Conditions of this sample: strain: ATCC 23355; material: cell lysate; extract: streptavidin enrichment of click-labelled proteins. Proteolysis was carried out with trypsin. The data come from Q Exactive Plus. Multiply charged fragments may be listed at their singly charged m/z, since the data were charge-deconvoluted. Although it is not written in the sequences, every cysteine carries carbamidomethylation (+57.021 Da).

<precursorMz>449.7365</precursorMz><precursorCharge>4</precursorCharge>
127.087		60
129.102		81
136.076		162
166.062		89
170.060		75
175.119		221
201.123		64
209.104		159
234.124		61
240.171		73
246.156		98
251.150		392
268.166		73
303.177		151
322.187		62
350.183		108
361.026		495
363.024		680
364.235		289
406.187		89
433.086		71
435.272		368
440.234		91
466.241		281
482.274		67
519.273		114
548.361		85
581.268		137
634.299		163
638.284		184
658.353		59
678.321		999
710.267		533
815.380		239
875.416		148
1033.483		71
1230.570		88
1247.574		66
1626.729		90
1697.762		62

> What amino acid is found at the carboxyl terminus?
Arginine, symbol R.

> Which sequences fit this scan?
LHIAINTFAHPDGYAR, 99%

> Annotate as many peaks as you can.
Imm-Y at 136.076; y1 at 175.119; int AH at 209.104; y2 at 246.156; b2 at 251.150; int HIA at 322.187; b3 at 364.235; b4 at 435.272; y4 at 466.241; b9-H2O²⁺ at 482.274; b5 at 548.361; y5 at 581.268; y6 at 678.321; y7 at 815.380; y9 at 1033.483; y11-H2O at 1230.570

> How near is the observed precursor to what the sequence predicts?
m/z (calc) = 449.7364; error = +0.2 ppm.